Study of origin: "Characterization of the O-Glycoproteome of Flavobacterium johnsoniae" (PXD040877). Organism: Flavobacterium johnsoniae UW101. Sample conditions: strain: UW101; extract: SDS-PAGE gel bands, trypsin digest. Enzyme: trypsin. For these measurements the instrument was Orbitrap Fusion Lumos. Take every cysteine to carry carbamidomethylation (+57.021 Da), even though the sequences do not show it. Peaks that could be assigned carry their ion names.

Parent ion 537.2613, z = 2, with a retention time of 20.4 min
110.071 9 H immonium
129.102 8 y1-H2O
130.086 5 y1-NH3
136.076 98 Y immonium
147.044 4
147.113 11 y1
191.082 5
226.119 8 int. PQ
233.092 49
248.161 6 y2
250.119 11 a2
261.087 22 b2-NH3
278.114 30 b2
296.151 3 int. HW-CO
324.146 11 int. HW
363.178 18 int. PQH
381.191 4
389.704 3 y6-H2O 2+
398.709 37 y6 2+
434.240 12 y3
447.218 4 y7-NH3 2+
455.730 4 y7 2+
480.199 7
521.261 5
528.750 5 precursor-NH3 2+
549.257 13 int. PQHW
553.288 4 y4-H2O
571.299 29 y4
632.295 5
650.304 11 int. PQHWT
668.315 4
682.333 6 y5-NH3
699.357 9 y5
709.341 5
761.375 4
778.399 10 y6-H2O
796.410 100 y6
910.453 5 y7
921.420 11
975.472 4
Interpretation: YNPQHWTK
Posterior probability: 99%
Mods: none | Elemental formula: C50H68N14O13 | Calculated mass: 1072.5090 Da | Error: -0.9 ppm | Explained intensity: 82% | Bonds covered: 7 of 7 | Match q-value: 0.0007 | Protein match: Uncharacterized protein (Fjoh_2218, A5FHS7) | Species: Flavobacterium johnsoniae